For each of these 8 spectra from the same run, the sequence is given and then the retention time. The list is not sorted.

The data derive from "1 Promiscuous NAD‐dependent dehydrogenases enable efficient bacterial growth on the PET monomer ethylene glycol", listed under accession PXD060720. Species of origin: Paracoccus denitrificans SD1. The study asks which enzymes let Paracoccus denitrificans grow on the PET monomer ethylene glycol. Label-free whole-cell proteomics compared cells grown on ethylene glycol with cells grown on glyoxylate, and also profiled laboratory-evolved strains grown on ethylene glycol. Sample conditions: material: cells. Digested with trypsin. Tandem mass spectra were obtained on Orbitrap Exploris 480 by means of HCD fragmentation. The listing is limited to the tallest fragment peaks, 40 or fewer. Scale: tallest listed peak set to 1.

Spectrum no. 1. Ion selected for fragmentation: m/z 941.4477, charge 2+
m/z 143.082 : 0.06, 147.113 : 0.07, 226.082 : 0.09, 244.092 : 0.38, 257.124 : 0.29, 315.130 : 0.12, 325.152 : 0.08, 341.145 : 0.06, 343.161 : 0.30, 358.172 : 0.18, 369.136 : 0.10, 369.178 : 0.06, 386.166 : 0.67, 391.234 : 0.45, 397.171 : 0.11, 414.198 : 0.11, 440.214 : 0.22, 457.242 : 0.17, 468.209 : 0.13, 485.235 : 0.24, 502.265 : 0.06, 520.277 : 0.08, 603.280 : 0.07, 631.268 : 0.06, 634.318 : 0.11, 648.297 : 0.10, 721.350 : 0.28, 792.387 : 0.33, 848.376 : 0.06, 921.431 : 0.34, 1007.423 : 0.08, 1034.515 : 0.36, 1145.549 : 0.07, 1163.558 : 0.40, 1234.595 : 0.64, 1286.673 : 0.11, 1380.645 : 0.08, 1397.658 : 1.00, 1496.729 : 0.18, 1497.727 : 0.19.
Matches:
* AANEVYAELEASNEPFK, 99%
Fragment assignments:
m/z 143.082 : 0.06 [b2], 147.113 : 0.07 [y1], 226.082 : 0.09 [internal-NE-H2O], 244.092 : 0.38 [internal-NE], 257.124 : 0.29 [b3], 315.130 : 0.12 [internal-ANE], 325.152 : 0.08 [internal-NEV-H2O], 341.145 : 0.06 [internal-NEP], 343.161 : 0.30 [internal-NEV], 358.172 : 0.18 [a4], 369.136 : 0.10 [b4-NH3], 369.178 : 0.06 [n/a], 386.166 : 0.67 [b4], 391.234 : 0.45 [y3], 397.171 : 0.11 [n/a], 414.198 : 0.11 [internal-ANEV], 440.214 : 0.22 [n/a], 457.242 : 0.17 [a5], 468.209 : 0.13 [b5-NH3], 485.235 : 0.24 [b5], 502.265 : 0.06 [y4-H2O], 520.277 : 0.08 [y4], 603.280 : 0.07 [n/a], 631.268 : 0.06 [b6-NH3], 634.318 : 0.11 [y5], 648.297 : 0.10 [b6], 721.350 : 0.28 [y6], 792.387 : 0.33 [y7], 848.376 : 0.06 [b8], 921.431 : 0.34 [y8], 1007.423 : 0.08 [n/a], 1034.515 : 0.36 [y9], 1145.549 : 0.07 [y10-H2O], 1163.558 : 0.40 [y10], 1234.595 : 0.64 [y11], 1286.673 : 0.11 [n/a], 1380.645 : 0.08 [n/a], 1397.658 : 1.00 [y12], 1496.729 : 0.18 [y13], 1497.727 : 0.19 [y13 M+1].
tR = 66.2 min

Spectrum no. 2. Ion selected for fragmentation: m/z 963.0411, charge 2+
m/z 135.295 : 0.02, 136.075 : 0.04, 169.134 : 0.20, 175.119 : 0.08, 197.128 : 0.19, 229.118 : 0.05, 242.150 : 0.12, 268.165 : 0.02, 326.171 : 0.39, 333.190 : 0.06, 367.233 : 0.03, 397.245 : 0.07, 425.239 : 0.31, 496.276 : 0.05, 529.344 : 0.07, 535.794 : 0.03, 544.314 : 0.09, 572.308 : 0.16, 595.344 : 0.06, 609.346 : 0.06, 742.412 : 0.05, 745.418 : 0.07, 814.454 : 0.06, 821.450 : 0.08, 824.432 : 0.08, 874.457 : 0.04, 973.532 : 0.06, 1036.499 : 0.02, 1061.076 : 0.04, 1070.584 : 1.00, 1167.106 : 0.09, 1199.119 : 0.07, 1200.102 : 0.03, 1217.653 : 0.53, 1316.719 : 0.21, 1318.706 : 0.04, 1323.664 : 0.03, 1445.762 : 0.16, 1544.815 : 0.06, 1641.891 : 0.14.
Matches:
* LGIPVEVFPVETDIAGIR, 99%
Fragment assignments:
m/z 135.295 : 0.02 [n/a], 136.075 : 0.04 [n/a], 169.134 : 0.20 [internal-PV-CO], 175.119 : 0.08 [y1], 197.128 : 0.19 [internal-PV], 229.118 : 0.05 [internal-VE], 242.150 : 0.12 [internal-IAG], 268.165 : 0.02 [internal-GIP], 326.171 : 0.39 [internal-PVE], 333.190 : 0.06 [n/a], 367.233 : 0.03 [internal-GIPV], 397.245 : 0.07 [n/a], 425.239 : 0.31 [internal-PVEV], 496.276 : 0.05 [n/a], 529.344 : 0.07 [y5], 535.794 : 0.03 [y10²⁺], 544.314 : 0.09 [n/a], 572.308 : 0.16 [internal-PVEVF], 595.344 : 0.06 [n/a], 609.346 : 0.06 [n/a], 742.412 : 0.05 [n/a], 745.418 : 0.07 [y7], 814.454 : 0.06 [n/a], 821.450 : 0.08 [y15²⁺], 824.432 : 0.08 [n/a], 874.457 : 0.04 [y8], 973.532 : 0.06 [y9], 1036.499 : 0.02 [n/a], 1061.076 : 0.04 [n/a], 1070.584 : 1.00 [y10], 1167.106 : 0.09 [n/a], 1199.119 : 0.07 [n/a], 1200.102 : 0.03 [n/a], 1217.653 : 0.53 [y11], 1316.719 : 0.21 [y12], 1318.706 : 0.04 [n/a], 1323.664 : 0.03 [n/a], 1445.762 : 0.16 [y13], 1544.815 : 0.06 [y14], 1641.891 : 0.14 [y15].
tR = 102.8 min

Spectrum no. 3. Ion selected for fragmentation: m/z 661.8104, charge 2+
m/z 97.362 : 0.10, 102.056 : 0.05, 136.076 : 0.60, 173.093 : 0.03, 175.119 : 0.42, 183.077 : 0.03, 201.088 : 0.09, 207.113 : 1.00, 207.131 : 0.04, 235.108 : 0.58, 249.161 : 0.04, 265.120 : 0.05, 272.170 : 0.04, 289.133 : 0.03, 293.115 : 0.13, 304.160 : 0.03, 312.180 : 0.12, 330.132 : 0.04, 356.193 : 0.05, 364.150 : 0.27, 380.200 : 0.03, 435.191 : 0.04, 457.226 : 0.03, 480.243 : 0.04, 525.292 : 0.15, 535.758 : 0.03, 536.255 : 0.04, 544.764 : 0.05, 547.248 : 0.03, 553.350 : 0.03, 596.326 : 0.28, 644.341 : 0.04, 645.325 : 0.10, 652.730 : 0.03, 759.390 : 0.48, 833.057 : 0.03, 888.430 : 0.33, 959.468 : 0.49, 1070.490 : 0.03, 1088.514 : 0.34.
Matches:
* AYEAEYANVHR, 99%
Fragment assignments:
m/z 97.362 : 0.10 [n/a], 102.056 : 0.05 [imm. E], 136.076 : 0.60 [imm. Y], 173.093 : 0.03 [internal-EA-CO], 175.119 : 0.42 [y1], 183.077 : 0.03 [internal-EA-H2O], 201.088 : 0.09 [internal-EA], 207.113 : 1.00 [a2], 207.131 : 0.04 [n/a], 235.108 : 0.58 [b2], 249.161 : 0.04 [n/a], 265.120 : 0.05 [internal-YE-CO], 272.170 : 0.04 [n/a], 289.133 : 0.03 [n/a], 293.115 : 0.13 [internal-YE], 304.160 : 0.03 [n/a], 312.180 : 0.12 [y2], 330.132 : 0.04 [internal-EAE], 356.193 : 0.05 [n/a], 364.150 : 0.27 [b3], 380.200 : 0.03 [y6²⁺], 435.191 : 0.04 [b4], 457.226 : 0.03 [n/a], 480.243 : 0.04 [y8²⁺], 525.292 : 0.15 [y4], 535.758 : 0.03 [y9-H2O²⁺], 536.255 : 0.04 [y9-NH3²⁺], 544.764 : 0.05 [y9²⁺], 547.248 : 0.03 [n/a], 553.350 : 0.03 [n/a], 596.326 : 0.28 [y5], 644.341 : 0.04 [n/a], 645.325 : 0.10 [n/a], 652.730 : 0.03 [n/a], 759.390 : 0.48 [y6], 833.057 : 0.03 [n/a], 888.430 : 0.33 [y7], 959.468 : 0.49 [y8], 1070.490 : 0.03 [y9-H2O], 1088.514 : 0.34 [y9].
tR = 20.1 min

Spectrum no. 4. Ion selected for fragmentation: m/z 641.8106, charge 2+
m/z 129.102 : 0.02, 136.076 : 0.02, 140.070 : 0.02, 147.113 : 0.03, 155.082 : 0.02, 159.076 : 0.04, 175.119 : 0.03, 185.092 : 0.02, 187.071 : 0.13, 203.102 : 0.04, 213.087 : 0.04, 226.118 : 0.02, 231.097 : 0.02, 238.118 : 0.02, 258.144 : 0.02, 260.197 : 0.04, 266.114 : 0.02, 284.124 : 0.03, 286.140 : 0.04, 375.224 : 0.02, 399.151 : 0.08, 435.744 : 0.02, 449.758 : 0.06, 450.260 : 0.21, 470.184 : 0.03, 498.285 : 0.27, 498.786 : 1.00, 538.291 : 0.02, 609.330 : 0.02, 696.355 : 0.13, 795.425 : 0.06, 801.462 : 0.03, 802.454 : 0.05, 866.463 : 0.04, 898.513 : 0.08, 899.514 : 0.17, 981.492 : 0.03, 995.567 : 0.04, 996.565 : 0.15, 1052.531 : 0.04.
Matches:
* ETADAVSAYDLK, 99%
Fragment assignments:
m/z 129.102 : 0.02 [y1-H2O], 136.076 : 0.02 [imm. Y], 140.070 : 0.02 [n/a], 147.113 : 0.03 [y1], 155.082 : 0.02 [n/a], 159.076 : 0.04 [n/a], 175.119 : 0.03 [n/a], 185.092 : 0.02 [n/a], 187.071 : 0.13 [n/a], 203.102 : 0.04 [a2], 213.087 : 0.04 [b2-H2O], 226.118 : 0.02 [n/a], 231.097 : 0.02 [b2], 238.118 : 0.02 [n/a], 258.144 : 0.02 [internal-AVS], 260.197 : 0.04 [y2], 266.114 : 0.02 [n/a], 284.124 : 0.03 [b3-H2O], 286.140 : 0.04 [n/a], 375.224 : 0.02 [y3], 399.151 : 0.08 [b4-H2O], 435.744 : 0.02 [n/a], 449.758 : 0.06 [n/a], 450.260 : 0.21 [n/a], 470.184 : 0.03 [b5-H2O], 498.285 : 0.27 [n/a], 498.786 : 1.00 [n/a], 538.291 : 0.02 [y4], 609.330 : 0.02 [y5], 696.355 : 0.13 [y6], 795.425 : 0.06 [y7], 801.462 : 0.03 [n/a], 802.454 : 0.05 [n/a], 866.463 : 0.04 [y8], 898.513 : 0.08 [n/a], 899.514 : 0.17 [n/a], 981.492 : 0.03 [y9], 995.567 : 0.04 [n/a], 996.565 : 0.15 [n/a], 1052.531 : 0.04 [y10].
Likely interfering peptide: GEVPPGASLQVAR, charge 2, m/z 640.85; its peaks: y1 175.12, b2 187.07, b3 286.14, y8 801.46, y9 898.51, y10 995.57
tR = 36.0 min

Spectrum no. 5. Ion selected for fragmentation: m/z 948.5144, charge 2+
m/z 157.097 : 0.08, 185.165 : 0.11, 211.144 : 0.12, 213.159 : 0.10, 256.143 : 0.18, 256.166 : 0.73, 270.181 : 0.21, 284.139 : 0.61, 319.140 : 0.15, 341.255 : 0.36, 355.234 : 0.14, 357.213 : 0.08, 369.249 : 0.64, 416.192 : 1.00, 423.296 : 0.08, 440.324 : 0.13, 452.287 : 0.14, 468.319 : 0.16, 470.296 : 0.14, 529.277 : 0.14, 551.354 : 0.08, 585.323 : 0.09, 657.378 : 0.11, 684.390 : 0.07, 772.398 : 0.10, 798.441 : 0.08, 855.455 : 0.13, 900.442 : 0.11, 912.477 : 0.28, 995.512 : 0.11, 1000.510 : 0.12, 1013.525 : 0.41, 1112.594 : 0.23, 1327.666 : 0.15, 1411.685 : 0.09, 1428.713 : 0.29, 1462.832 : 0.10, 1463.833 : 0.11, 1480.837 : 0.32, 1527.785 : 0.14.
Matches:
* VGVIVTGGNVDLDKLPWN, 99%
Fragment assignments:
m/z 157.097 : 0.08 [b2], 185.165 : 0.11 [internal-VI-CO], 211.144 : 0.12 [internal-LP], 213.159 : 0.10 [internal-VI], 256.143 : 0.18 [internal-PW-CO], 256.166 : 0.73 [b3], 270.181 : 0.21 [internal-GVI], 284.139 : 0.61 [internal-PW], 319.140 : 0.15 [y2], 341.255 : 0.36 [a4], 355.234 : 0.14 [n/a], 357.213 : 0.08 [internal-LDK], 369.249 : 0.64 [b4], 416.192 : 1.00 [y3], 423.296 : 0.08 [n/a], 440.324 : 0.13 [a5], 452.287 : 0.14 [n/a], 468.319 : 0.16 [b5], 470.296 : 0.14 [internal-LDKL], 529.277 : 0.14 [y4], 551.354 : 0.08 [b6-H2O], 585.323 : 0.09 [n/a], 657.378 : 0.11 [y5], 684.390 : 0.07 [n/a], 772.398 : 0.10 [y6], 798.441 : 0.08 [n/a], 855.455 : 0.13 [n/a], 900.442 : 0.11 [n/a], 912.477 : 0.28 [n/a], 995.512 : 0.11 [n/a], 1000.510 : 0.12 [y8], 1013.525 : 0.41 [n/a], 1112.594 : 0.23 [n/a], 1327.666 : 0.15 [y12], 1411.685 : 0.09 [y13-NH3], 1428.713 : 0.29 [y13], 1462.832 : 0.10 [b15-H2O], 1463.833 : 0.11 [b15-H2O M+1], 1480.837 : 0.32 [b15], 1527.785 : 0.14 [y14].
tR = 88.7 min

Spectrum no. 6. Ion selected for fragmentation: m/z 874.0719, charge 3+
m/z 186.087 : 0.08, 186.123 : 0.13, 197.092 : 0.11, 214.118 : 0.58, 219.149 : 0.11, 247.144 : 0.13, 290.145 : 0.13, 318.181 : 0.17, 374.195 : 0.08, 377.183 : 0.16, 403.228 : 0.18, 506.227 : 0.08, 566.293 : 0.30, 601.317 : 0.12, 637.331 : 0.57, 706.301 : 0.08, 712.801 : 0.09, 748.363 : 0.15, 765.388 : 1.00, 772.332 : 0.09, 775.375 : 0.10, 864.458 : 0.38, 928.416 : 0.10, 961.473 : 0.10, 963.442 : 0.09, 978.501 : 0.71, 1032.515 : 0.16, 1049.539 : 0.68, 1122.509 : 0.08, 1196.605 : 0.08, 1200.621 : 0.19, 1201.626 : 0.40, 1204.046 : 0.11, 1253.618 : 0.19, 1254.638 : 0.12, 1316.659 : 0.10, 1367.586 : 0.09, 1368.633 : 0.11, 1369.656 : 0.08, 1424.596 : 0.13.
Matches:
* VNYEAEKETGMDGFANVQAYLDR, 99%
Fragment assignments:
m/z 186.087 : 0.08 [internal-AN], 186.123 : 0.13 [a2], 197.092 : 0.11 [b2-NH3], 214.118 : 0.58 [b2], 219.149 : 0.11 [n/a], 247.144 : 0.13 [n/a], 290.145 : 0.13 [y2], 318.181 : 0.17 [n/a], 374.195 : 0.08 [y6-H2O²⁺], 377.183 : 0.16 [b3], 403.228 : 0.18 [y3], 506.227 : 0.08 [b4], 566.293 : 0.30 [y4], 601.317 : 0.12 [n/a], 637.331 : 0.57 [y5], 706.301 : 0.08 [b6], 712.801 : 0.09 [b13²⁺], 748.363 : 0.15 [y6-NH3], 765.388 : 1.00 [y6], 772.332 : 0.09 [n/a], 775.375 : 0.10 [n/a], 864.458 : 0.38 [y7], 928.416 : 0.10 [b17²⁺], 961.473 : 0.10 [y8-NH3], 963.442 : 0.09 [b8], 978.501 : 0.71 [y8], 1032.515 : 0.16 [y9-NH3], 1049.539 : 0.68 [y9], 1122.509 : 0.08 [y20²⁺], 1196.605 : 0.08 [y10], 1200.621 : 0.19 [n/a], 1201.626 : 0.40 [n/a], 1204.046 : 0.11 [y21²⁺], 1253.618 : 0.19 [y11], 1254.638 : 0.12 [n/a], 1316.659 : 0.10 [n/a], 1367.586 : 0.09 [b12], 1368.633 : 0.11 [y12], 1369.656 : 0.08 [n/a], 1424.596 : 0.13 [b13].
tR = 76.0 min

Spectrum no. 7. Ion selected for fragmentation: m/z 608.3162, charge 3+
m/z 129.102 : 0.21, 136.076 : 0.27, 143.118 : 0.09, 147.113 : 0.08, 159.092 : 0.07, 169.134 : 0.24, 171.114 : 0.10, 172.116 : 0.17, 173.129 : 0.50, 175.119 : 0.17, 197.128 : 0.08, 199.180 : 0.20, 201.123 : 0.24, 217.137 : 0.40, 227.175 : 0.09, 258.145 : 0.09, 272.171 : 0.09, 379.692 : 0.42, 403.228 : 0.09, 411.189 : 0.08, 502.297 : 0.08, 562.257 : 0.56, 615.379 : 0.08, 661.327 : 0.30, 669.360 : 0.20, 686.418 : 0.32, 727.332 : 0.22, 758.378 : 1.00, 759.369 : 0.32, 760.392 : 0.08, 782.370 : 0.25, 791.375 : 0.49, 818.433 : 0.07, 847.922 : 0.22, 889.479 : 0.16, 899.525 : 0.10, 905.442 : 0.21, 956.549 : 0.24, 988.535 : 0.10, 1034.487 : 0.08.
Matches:
* TVGFLTGIEFPVSENGR, 99%
Fragment assignments:
m/z 129.102 : 0.21 [n/a], 136.076 : 0.27 [n/a], 143.118 : 0.09 [internal-GI-CO], 147.113 : 0.08 [n/a], 159.092 : 0.07 [n/a], 169.134 : 0.24 [internal-PV-CO], 171.114 : 0.10 [internal-GI], 172.116 : 0.17 [n/a], 173.129 : 0.50 [a2], 175.119 : 0.17 [y1], 197.128 : 0.08 [internal-PV], 199.180 : 0.20 [n/a], 201.123 : 0.24 [b2], 217.137 : 0.40 [n/a], 227.175 : 0.09 [n/a], 258.145 : 0.09 [b3], 272.171 : 0.09 [n/a], 379.692 : 0.42 [y7²⁺], 403.228 : 0.09 [n/a], 411.189 : 0.08 [n/a], 502.297 : 0.08 [n/a], 562.257 : 0.56 [y5], 615.379 : 0.08 [n/a], 661.327 : 0.30 [y6], 669.360 : 0.20 [n/a], 686.418 : 0.32 [n/a], 727.332 : 0.22 [n/a], 758.378 : 1.00 [y7], 759.369 : 0.32 [n/a], 760.392 : 0.08 [n/a], 782.370 : 0.25 [n/a], 791.375 : 0.49 [n/a], 818.433 : 0.07 [n/a], 847.922 : 0.22 [n/a], 889.479 : 0.16 [n/a], 899.525 : 0.10 [n/a], 905.442 : 0.21 [y8], 956.549 : 0.24 [n/a], 988.535 : 0.10 [n/a], 1034.487 : 0.08 [y9].
tR = 92.3 min

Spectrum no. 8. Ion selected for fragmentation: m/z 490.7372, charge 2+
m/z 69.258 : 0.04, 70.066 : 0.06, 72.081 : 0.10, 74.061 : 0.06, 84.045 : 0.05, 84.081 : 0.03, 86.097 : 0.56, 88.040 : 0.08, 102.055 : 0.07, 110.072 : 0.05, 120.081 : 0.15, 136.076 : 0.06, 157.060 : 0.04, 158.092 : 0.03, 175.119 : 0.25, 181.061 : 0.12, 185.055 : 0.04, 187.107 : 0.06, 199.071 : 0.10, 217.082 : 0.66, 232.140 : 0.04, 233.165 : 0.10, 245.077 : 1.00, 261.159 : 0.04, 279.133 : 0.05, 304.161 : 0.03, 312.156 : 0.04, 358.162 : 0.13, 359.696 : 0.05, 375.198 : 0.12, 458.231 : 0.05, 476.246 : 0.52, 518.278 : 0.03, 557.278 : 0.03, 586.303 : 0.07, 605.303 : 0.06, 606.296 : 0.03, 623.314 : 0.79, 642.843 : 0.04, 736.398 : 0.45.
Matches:
* DELFTAER, 99%
Fragment assignments:
m/z 69.258 : 0.04 [n/a], 70.066 : 0.06 [n/a], 72.081 : 0.10 [n/a], 74.061 : 0.06 [imm. T], 84.045 : 0.05 [imm. E-H2O], 84.081 : 0.03 [n/a], 86.097 : 0.56 [imm. L/I], 88.040 : 0.08 [a1], 102.055 : 0.07 [imm. E], 110.072 : 0.05 [n/a], 120.081 : 0.15 [imm. F], 136.076 : 0.06 [n/a], 157.060 : 0.04 [n/a], 158.092 : 0.03 [y1-NH3], 175.119 : 0.25 [y1], 181.061 : 0.12 [n/a], 185.055 : 0.04 [n/a], 187.107 : 0.06 [n/a], 199.071 : 0.10 [n/a], 217.082 : 0.66 [a2], 232.140 : 0.04 [n/a], 233.165 : 0.10 [internal-LF-CO], 245.077 : 1.00 [b2], 261.159 : 0.04 [internal-LF], 279.133 : 0.05 [n/a], 304.161 : 0.03 [y2], 312.156 : 0.04 [n/a], 358.162 : 0.13 [b3], 359.696 : 0.05 [y6-H2O²⁺], 375.198 : 0.12 [y3], 458.231 : 0.05 [y4-H2O], 476.246 : 0.52 [y4], 518.278 : 0.03 [n/a], 557.278 : 0.03 [n/a], 586.303 : 0.07 [n/a], 605.303 : 0.06 [y5-H2O], 606.296 : 0.03 [n/a], 623.314 : 0.79 [y5], 642.843 : 0.04 [n/a], 736.398 : 0.45 [y6].
tR = 34.2 min